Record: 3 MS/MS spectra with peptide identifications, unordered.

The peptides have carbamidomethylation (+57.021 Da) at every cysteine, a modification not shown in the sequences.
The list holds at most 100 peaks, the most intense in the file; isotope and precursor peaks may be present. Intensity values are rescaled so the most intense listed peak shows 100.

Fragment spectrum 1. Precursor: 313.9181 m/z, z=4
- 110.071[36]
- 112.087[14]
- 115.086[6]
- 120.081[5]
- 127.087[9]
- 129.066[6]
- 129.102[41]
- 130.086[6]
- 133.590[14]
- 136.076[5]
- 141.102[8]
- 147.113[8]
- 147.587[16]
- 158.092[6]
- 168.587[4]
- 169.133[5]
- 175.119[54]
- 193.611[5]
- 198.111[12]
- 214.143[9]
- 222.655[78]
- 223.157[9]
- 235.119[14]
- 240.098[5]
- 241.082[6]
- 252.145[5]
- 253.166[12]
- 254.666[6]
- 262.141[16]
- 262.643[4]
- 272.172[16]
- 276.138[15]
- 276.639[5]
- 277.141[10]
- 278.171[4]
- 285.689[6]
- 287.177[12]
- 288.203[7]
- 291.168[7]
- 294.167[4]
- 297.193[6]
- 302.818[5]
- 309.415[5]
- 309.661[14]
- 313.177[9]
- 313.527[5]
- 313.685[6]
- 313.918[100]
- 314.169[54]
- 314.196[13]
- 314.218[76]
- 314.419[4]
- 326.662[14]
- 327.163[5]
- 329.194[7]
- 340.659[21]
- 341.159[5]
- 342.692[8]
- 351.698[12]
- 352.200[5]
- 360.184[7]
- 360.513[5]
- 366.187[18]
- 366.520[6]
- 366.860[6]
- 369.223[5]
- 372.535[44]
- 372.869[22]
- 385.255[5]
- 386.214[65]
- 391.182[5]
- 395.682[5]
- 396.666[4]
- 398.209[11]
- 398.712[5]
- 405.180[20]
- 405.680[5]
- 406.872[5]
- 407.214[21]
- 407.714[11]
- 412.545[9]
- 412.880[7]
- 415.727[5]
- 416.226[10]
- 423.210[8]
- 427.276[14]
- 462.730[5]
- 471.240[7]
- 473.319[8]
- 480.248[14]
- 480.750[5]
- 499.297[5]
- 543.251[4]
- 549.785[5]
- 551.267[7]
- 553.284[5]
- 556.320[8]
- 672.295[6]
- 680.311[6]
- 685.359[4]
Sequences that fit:
- HREQEELRR (confidence 0.90)
Theoretical neutral mass: 1251.6432 Da; Bond coverage: 7 of 8
Assignments: 110.071 (H immonium), 112.087 (R-NH3 immonium), 147.587 (b2^2), 158.092 (y1-NH3), 175.119 (y1), 214.143 (y3-NH3^2), 222.655 (y3^2), 223.157 (y3^2 13C), 276.138 (b4^2), 276.639 (b4^2 13C), 278.171 (y4-H2O^2), 287.177 (y4^2), 294.167 (b2), 309.415 (precursor-H2O^4), 309.661 (precursor-NH3^4), 313.918 (precursor^4), 314.169 (precursor^4 13C), 314.419 (precursor^4 13C2), 340.659 (b5^2), 341.159 (b5^2 13C), 342.692 (y5-H2O^2), 351.698 (y5^2), 352.200 (y5^2 13C), 360.184 (b8^3), 372.535 (y8^3), 372.869 (y8^3 13C), 396.666 (b6-NH3^2), 405.180 (b6^2), 405.680 (b6^2 13C), 407.214 (y6-NH3^2), 407.714 (y6-NH3^2 13C), 415.727 (y6^2), 423.210 (b3), 427.276 (y3-NH3), 471.240 (y7-H2O^2), 480.248 (y7^2), 480.750 (y7^2 13C), 543.251 (internal REQE), 549.785 (y8-NH3^2), 551.267 (b4), 556.320 (y4-NH3), 680.311 (b5), 685.359 (y5-NH3)

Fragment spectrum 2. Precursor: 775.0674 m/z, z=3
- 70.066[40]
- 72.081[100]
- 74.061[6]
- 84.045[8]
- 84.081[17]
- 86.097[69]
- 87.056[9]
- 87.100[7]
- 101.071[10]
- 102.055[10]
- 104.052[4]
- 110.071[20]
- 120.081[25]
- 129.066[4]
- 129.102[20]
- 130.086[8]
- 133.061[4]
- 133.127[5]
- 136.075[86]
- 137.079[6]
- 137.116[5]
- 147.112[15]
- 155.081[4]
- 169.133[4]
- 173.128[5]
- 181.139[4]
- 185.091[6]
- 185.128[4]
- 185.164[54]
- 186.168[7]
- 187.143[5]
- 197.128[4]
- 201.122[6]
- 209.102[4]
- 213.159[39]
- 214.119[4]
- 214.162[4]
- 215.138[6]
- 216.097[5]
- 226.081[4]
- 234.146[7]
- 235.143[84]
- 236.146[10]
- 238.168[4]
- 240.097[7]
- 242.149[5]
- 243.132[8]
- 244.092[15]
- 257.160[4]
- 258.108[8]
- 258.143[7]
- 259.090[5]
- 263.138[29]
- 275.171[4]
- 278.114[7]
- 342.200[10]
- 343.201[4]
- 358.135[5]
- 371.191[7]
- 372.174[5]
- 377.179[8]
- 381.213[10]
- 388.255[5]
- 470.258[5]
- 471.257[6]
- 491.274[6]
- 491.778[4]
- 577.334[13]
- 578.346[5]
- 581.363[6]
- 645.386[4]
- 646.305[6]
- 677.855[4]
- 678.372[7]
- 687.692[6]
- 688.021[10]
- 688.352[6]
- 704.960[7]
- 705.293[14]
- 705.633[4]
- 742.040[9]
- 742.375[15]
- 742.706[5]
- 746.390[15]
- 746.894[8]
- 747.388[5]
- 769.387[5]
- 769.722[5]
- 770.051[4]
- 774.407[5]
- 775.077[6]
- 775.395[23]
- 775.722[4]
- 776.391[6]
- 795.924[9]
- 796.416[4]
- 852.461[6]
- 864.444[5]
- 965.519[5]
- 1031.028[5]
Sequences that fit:
- VYNENLVHMIEHAQKELQK (confidence 0.99)
Theoretical neutral mass: 2322.1791 Da; Bond coverage: 12 of 18; From protein: Pre-mRNA-splicing factor SPF27 (BCAS2, O75934); Location: 137-155; Taxon: Homo sapiens
Assignments: 72.081 (V immonium), 74.061 (y1^2), 84.045 (E-H2O immonium), 84.081 (K-NH3 immonium), 86.097 (L/I immonium), 87.056 (N immonium), 87.100 (L/I immonium 13C), 101.071 (Q immonium), 102.055 (E immonium), 104.052 (M immonium), 110.071 (H immonium), 129.102 (y1-H2O), 130.086 (y1-NH3), 136.075 (Y immonium), 137.079 (Y immonium 13C), 147.112 (y1), 185.164 (internal LV-CO), 186.168 (internal LV-CO 13C), 209.102 (internal HA), 213.159 (internal LV), 214.162 (internal LV 13C), 215.138 (internal IE-CO), 216.097 (internal NE-CO), 226.081 (internal NE-H2O), 235.143 (a2), 236.146 (a2 13C), 242.149 (internal LQ), 243.132 (internal IE), 244.092 (internal NE), 257.160 (y2-H2O), 258.143 (y2-NH3), 263.138 (b2), 275.171 (y2), 278.114 (internal YN), 358.135 (internal NEN), 371.191 (internal ELQ), 377.179 (b3), 388.255 (y3), 491.274 (y8^2), 491.778 (y8^2 13C), 645.386 (y5), 677.855 (y11^2), 687.692 (y17^3), 688.021 (y17^3 13C), 688.352 (y17^3 13C2), 742.040 (y18^3), 742.375 (y18^3 13C), 742.706 (y18^3 13C2), 746.390 (y12^2), 746.894 (y12^2 13C), 769.387 (precursor-NH3^3), 769.722 (precursor-NH3^3 13C), 770.051 (precursor-NH3^3 13C2), 795.924 (y13^2), 852.461 (y14^2), 1031.028 (y17^2)

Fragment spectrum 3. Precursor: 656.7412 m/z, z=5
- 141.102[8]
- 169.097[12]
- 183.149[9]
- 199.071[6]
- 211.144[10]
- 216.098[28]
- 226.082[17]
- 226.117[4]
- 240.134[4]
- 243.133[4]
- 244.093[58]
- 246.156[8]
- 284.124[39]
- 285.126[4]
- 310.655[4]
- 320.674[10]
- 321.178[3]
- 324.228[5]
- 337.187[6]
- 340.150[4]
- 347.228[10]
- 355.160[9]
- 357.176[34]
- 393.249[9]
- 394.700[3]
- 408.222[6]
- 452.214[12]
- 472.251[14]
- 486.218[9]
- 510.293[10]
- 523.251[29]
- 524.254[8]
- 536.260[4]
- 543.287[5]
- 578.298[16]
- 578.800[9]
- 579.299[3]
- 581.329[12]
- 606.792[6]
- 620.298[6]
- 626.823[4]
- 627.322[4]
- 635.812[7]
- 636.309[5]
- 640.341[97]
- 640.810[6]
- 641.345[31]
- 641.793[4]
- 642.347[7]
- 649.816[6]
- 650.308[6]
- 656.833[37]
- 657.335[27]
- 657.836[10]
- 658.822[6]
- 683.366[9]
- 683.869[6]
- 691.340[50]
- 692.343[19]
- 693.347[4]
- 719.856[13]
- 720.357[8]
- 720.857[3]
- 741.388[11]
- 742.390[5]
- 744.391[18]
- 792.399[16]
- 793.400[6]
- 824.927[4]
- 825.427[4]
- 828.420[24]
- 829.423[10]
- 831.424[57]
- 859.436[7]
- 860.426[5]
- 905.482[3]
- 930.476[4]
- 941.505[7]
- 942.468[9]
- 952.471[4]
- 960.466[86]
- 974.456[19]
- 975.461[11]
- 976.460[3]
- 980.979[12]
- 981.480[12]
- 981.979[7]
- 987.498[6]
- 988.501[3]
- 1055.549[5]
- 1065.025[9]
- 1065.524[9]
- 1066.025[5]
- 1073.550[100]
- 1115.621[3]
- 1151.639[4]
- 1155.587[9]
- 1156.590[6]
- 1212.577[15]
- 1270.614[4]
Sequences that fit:
- APADPAPAPADPASPQHQLAGPAPLLSTPAPEAR (confidence 0.98)
Theoretical neutral mass: 3278.6684 Da; Bond coverage: 19 of 33; From protein: Patatin-like phospholipase domain-containing protein 2 (PNPLA2, Q96AD5); Location: 463-496; Taxon: Homo sapiens
Assignments: 141.102 (a2), 169.097 (b2), 226.117 (internal AGP), 240.134 (b3), 246.156 (y2), 284.124 (internal PAD), 285.126 (internal PAD 13C), 320.674 (y6^2), 321.178 (y6^2 13C), 324.228 (internal PLL), 337.187 (internal PAPA), 355.160 (b4), 357.176 (internal STPA), 452.214 (b5), 472.251 (y4), 523.251 (b6), 524.254 (b6 13C), 543.287 (y5), 620.298 (b7), 640.341 (y6), 641.345 (y6 13C), 642.347 (y6 13C2), 691.340 (b8), 692.343 (b8 13C), 693.347 (b8 13C2), 741.388 (y7), 742.390 (y7 13C), 828.420 (y8), 829.423 (y8 13C), 859.436 (b10), 941.505 (y9), 952.471 (b20^2), 974.456 (b11), 975.461 (b11 13C), 976.460 (b11 13C2), 980.979 (b21^2), 981.480 (b21^2 13C), 981.979 (b21^2 13C2), 1065.025 (b23^2), 1065.524 (b23^2 13C), 1066.025 (b23^2 13C2), 1151.639 (y11)

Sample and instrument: The biological material was derived from Homo sapiens. Digestion of the proteins employed trypsin. The spectra were recorded with HCD fragmentation.